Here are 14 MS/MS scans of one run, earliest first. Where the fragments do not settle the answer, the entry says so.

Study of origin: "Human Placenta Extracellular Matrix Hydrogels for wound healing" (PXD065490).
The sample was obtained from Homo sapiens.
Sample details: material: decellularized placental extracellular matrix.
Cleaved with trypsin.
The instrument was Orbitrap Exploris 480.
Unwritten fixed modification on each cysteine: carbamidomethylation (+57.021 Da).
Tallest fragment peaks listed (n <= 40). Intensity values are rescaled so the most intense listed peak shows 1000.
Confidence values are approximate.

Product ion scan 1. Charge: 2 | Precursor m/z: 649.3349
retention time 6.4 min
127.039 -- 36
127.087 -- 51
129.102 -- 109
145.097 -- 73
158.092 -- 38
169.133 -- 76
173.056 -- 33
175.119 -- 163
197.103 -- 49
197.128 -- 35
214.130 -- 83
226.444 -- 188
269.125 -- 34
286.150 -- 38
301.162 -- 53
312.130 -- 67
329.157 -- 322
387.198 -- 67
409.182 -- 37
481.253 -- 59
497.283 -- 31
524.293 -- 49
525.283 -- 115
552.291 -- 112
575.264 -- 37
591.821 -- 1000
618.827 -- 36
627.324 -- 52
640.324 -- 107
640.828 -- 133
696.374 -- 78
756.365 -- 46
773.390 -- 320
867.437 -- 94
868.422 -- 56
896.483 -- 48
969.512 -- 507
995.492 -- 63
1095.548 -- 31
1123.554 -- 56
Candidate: DGRPVPSGTQQR
Confidence in the match: high, 99%
Close rivals: none
Modified residues: none | Elemental formula: C52H88N20O19 | Error: +1.4 ppm | Share of listed intensity explained: 76%
Peak labels: 175.12 [y1], 773.39 [y7], 387.20 [y7^2], 969.51 [y9], 591.82 [y11^2], 173.06 [b2], 329.16 [b3], 525.28 [b5], 867.44 [b9], 995.49 [b10], 1123.55 [b11], 158.09 [y1-17], 286.15 [y2-17], 756.37 [y7-17], 312.13 [b3-17], 409.18 [b4-17], 301.16 [a3], 497.28 [a5], 640.32 [p-18^2], 640.83 [p-17^2], 169.13 [int. PV-28], 197.13 [int. PV], 214.13 [int. GR]

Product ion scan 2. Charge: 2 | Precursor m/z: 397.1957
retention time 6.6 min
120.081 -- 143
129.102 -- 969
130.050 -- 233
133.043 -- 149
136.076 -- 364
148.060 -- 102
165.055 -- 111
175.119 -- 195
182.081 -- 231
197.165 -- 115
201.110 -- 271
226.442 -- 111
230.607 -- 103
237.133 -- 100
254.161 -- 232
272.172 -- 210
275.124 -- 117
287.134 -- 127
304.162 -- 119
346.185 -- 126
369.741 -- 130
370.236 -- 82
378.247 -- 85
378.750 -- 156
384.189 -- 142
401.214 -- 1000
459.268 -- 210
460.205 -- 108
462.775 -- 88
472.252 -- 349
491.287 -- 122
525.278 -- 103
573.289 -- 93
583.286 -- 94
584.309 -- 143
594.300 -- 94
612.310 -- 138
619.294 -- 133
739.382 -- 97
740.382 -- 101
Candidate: unidentified

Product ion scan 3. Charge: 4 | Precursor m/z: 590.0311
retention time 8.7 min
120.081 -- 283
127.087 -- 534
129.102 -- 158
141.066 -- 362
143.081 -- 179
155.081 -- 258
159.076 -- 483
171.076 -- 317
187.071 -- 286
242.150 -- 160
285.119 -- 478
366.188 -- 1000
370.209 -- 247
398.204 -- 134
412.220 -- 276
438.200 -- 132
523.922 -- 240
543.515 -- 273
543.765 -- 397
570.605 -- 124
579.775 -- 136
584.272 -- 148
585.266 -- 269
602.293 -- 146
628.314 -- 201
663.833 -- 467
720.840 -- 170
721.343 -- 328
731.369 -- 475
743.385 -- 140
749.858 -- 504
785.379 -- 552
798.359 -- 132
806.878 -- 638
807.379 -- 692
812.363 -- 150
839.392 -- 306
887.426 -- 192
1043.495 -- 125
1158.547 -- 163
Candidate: GEP(ox)GNIGFP(ox)GP(ox)KGPTGDP(ox)GKNGDK
Confidence in the match: very low, 35%
Close rivals: something else [medium, 65%]
Peak labels: 731.37 [y7], 366.19 [y7^2], 1158.55 [y12], 579.78 [y12^2], 785.38 [y16^2], 523.92 [y16^3], 887.43 [y18^2], 543.52 [y22^4], 187.07 [b2], 584.27 [b6], 129.10 [y1-18], 159.08 [a2], 285.12 [int. P(ox)GN], 398.20 [int. P(ox)GNI], 412.22 [int. P(ox)GP(ox)K], 585.27 [int. P(ox)GKNGD], 602.29 [int. P(ox)GNIGF], 120.08 [immonium F], 543.77 [y22^4 13C]

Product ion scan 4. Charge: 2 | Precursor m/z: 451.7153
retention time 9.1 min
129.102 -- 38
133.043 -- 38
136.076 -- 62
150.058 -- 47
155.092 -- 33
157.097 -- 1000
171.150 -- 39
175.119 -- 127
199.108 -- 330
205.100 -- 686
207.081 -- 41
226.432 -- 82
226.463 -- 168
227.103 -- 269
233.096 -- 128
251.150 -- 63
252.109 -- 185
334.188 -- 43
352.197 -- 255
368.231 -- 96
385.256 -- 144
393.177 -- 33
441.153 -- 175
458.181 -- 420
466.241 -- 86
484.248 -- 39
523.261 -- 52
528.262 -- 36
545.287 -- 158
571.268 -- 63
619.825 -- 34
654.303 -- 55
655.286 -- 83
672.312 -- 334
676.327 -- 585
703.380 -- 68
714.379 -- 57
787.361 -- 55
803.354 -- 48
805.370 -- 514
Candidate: PEMCPIR
Confidence in the match: high, 99%
Close rivals: none
Modified residues: only the fixed ones | Elemental formula: C37H63N11O11S2 | Error: +1.2 ppm | Share of listed intensity explained: 35%
Peak labels: 175.12 [y1], 385.26 [y3], 545.29 [y4], 676.33 [y5], 805.37 [y6], 227.10 [b2], 368.23 [y3-17], 528.26 [y4-17], 787.36 [y6-18], 199.11 [a2], 133.04 [immonium C(cam)]

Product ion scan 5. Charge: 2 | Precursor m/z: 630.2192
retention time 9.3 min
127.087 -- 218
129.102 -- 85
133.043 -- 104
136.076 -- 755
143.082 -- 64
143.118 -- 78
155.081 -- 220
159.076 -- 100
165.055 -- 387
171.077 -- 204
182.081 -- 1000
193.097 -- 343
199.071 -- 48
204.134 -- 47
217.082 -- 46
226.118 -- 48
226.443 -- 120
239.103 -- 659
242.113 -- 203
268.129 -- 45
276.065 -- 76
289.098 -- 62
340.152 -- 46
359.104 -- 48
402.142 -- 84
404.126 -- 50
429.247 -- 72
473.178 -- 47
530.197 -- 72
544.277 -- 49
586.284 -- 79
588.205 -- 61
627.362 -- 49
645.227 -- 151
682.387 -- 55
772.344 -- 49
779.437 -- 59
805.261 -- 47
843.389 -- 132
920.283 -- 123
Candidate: GPSCQDCDTGY
Confidence in the match: high, 99%
Close rivals: none
Modified residues: only the fixed ones | Elemental formula: C48H70N14O22S2 | Error: +0.6 ppm | Share of listed intensity explained: 67%
Peak labels: 182.08 [y1], 239.10 [y2], 340.15 [y3], 155.08 [b2], 242.11 [b3], 402.14 [b4], 530.20 [b5], 645.23 [b6], 805.26 [b7], 920.28 [b8], 127.09 [a2], 159.08 [int. TG], 199.07 [int. DT-18], 217.08 [int. DT], 276.07 [int. DC], 289.10 [int. CQ], 404.13 [int. CQD], 473.18 [int. PSCQ], 588.21 [int. PSCQD], 133.04 [immonium C(cam)], 136.08 [immonium Y]

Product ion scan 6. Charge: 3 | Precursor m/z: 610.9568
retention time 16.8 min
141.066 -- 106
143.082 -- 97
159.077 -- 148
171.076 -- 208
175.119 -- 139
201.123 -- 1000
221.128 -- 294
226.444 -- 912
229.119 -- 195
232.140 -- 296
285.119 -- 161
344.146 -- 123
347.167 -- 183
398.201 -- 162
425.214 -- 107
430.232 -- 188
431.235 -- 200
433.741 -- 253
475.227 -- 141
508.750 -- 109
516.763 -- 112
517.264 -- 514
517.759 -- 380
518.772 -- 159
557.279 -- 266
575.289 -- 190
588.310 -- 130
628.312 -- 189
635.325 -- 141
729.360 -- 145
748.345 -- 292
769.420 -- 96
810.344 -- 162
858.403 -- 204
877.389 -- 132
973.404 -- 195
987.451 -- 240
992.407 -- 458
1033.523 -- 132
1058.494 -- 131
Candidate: AGNSLAASTAEETAGS(-h2o)AQGR
Confidence in the match: very low, 35%
Close rivals: something else [medium, 65%]
Peak labels: 175.12 [y1], 232.14 [y2], 431.24 [y4], 557.28 [y6], 628.31 [y7], 729.36 [y8], 858.40 [y9], 987.45 [y10], 1058.49 [y11], 425.21 [b5-18]

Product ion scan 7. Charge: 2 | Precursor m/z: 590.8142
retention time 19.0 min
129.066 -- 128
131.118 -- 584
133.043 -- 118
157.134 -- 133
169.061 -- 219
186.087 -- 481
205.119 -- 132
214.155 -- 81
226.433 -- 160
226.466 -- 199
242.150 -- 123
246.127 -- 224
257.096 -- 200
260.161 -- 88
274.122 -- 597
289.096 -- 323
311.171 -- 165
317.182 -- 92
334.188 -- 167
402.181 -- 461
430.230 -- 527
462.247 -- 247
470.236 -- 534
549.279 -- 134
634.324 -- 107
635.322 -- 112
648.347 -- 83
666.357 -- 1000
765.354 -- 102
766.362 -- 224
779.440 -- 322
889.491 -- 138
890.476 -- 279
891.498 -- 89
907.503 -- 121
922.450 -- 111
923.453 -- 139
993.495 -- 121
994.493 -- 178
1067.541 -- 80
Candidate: LCQIPVHGASV
Confidence in the match: fairly high, 90%
Close rivals: none
Modified residues: only the fixed ones | Elemental formula: C51H85N15O15S | Error: +5.8 ppm | Share of listed intensity explained: 56%
Peak labels: 205.12 [y2], 470.24 [y5], 666.36 [y7], 779.44 [y8], 907.50 [y9], 274.12 [b2], 402.18 [b3], 648.35 [y7-18], 889.49 [y9-18], 890.48 [y9-17], 246.13 [a2], 129.07 [int. GA], 214.16 [int. QI-28], 242.15 [int. QI], 289.10 [int. CQ], 334.19 [int. PVH], 462.25 [int. PVHGA], 549.28 [int. PVHGAS], 133.04 [immonium C(cam)]

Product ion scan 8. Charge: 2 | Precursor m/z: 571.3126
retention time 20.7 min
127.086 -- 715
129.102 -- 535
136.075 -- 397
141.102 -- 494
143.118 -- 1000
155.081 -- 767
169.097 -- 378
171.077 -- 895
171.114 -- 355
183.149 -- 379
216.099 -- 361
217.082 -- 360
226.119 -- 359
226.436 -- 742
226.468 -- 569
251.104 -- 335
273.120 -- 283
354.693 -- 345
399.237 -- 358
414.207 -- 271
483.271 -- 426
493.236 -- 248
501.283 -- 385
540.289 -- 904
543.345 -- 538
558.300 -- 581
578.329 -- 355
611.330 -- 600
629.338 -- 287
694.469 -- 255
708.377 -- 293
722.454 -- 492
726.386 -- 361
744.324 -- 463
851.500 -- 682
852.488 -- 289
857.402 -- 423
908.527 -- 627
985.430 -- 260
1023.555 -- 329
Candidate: IERLPLEGNT
Confidence in the match: medium, 75%
Close rivals: something else [very low, 25%]
Peak labels: 399.24 [b3], 722.45 [b6], 851.50 [b7], 908.53 [b8], 216.10 [y2-18], 217.08 [y2-17], 273.12 [y3-18]

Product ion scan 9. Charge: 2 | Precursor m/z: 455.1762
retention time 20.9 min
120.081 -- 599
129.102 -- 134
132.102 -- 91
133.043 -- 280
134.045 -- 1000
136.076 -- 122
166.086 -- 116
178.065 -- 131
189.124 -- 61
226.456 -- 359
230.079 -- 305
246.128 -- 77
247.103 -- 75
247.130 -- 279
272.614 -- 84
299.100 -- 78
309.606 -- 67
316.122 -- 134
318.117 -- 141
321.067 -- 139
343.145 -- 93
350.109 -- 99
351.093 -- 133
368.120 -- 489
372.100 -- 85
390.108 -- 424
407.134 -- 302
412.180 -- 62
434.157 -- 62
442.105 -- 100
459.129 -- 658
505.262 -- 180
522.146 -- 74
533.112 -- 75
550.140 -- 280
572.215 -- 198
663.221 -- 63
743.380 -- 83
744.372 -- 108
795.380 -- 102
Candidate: DNCCILD
Confidence in the match: high, 98%
Close rivals: none
Modified residues: only the fixed ones | Elemental formula: C34H56N10O15S2 | Error: +1.1 ppm | Share of listed intensity explained: 36%
Peak labels: 134.05 [y1], 247.13 [y2], 230.08 [b2], 390.11 [b3], 550.14 [b4], 663.22 [b5], 372.10 [b3-18], 533.11 [b4-17], 522.15 [a4], 133.04 [immonium C(cam)]

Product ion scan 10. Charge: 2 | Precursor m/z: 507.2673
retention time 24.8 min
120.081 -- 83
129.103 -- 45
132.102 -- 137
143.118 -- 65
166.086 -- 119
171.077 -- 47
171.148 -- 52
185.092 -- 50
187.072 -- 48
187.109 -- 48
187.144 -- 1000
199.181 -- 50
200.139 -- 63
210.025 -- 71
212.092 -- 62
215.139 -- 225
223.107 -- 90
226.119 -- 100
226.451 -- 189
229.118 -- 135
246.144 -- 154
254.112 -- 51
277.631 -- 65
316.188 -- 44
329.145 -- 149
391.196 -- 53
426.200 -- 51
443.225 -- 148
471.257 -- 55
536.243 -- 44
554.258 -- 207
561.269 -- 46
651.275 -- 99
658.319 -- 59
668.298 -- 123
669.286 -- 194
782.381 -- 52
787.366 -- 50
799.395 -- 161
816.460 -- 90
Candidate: TLPSSGPQNL
Confidence in the match: medium, 70%
Close rivals: something else [very low, 30%]
Peak labels: 132.10 [y1], 246.14 [y2], 471.26 [y4], 799.40 [y8], 215.14 [b2], 229.12 [y2-17], 187.14 [a2], 185.09 [int. PS], 226.12 [int. PQ], 329.15 [int. PSSG], 426.20 [int. PSSGP], 554.26 [int. PSSGPQ]

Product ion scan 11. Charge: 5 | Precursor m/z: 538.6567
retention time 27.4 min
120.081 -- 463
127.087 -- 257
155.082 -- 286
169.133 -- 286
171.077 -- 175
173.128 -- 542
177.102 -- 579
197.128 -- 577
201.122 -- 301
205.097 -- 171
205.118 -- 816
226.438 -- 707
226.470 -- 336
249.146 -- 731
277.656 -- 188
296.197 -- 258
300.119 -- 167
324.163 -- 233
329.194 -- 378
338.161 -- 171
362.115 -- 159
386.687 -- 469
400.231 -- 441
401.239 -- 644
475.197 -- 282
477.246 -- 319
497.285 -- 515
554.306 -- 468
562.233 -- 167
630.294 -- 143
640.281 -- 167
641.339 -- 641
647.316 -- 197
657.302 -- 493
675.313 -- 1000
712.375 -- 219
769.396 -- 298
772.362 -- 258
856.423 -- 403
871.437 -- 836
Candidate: GFSGLQGPP(ox)GPPGSP(ox)GEQGPSGASGPAGPR
Confidence in the match: very low, 10%
Close rivals: GFSGLQGPPGPP(ox)GSP(ox)GEQGPSGASGPAGPR [very low, 10%]; GFSGLQGPP(ox)GPP(ox)GSPGEQGPSGASGPAGPR [very low, 10%]; something else [medium, 70%]
Peak labels for the leading candidate: 329.19 [y3], 400.23 [y4], 497.29 [y5], 249.15 [y5^2], 554.31 [y6], 277.66 [y6^2], 641.34 [y7], 712.38 [y8], 769.40 [y9], 856.42 [y10], 477.25 [y11^2], 205.10 [b2], 647.32 [b7], 630.29 [b7-17], 177.10 [a2], 300.12 [int. P(ox)GE], 120.08 [immonium F]

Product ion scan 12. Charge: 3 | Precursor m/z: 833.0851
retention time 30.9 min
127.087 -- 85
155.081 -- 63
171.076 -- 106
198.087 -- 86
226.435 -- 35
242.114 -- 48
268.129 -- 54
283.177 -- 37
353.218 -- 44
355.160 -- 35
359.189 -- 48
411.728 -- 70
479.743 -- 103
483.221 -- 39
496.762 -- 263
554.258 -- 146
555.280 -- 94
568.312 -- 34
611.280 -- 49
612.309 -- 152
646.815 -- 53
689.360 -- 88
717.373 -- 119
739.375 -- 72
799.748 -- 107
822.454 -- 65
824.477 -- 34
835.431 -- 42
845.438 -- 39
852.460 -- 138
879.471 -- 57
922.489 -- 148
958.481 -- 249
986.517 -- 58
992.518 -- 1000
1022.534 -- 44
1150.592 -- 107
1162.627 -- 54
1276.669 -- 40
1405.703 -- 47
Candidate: unidentified

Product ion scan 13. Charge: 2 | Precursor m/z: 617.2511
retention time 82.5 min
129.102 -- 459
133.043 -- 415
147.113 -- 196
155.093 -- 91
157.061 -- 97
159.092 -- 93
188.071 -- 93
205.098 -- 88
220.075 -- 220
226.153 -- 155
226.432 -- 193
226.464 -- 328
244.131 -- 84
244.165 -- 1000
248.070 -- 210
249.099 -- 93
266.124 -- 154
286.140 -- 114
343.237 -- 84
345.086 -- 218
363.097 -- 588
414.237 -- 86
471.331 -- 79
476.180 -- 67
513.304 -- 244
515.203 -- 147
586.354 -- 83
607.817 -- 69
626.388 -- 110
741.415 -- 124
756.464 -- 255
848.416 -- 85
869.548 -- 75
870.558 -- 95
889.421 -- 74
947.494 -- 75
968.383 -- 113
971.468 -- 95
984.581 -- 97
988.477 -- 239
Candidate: HQSACKDSDW
Confidence in the match: very low, 35%
Close rivals: something else [medium, 65%]
Peak labels: 205.10 [y1], 968.38 [y8], 266.12 [b2], 515.20 [b9^2], 476.18 [y8-17^2], 249.10 [b2-17], 133.04 [immonium C(cam)], 159.09 [immonium W]

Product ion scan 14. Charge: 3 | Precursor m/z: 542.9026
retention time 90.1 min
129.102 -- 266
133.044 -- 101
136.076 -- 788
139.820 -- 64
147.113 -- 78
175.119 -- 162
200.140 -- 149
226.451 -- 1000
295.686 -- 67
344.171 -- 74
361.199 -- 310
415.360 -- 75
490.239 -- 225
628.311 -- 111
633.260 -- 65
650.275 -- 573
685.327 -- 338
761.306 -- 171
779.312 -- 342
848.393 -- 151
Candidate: NLREN(deam)GYECEWR
Confidence in the match: medium, 80%
Close rivals: N(deam)LRENGYECEWR [very low, 15%]
Peak labels for the leading candidate: 175.12 [y1], 361.20 [y2], 490.24 [y3], 650.28 [y4], 779.31 [y5], 628.31 [b5], 685.33 [b6], 848.39 [b7], 344.17 [y2-17], 761.31 [y5-18], 200.14 [a2], 133.04 [immonium C(cam)], 136.08 [immonium Y]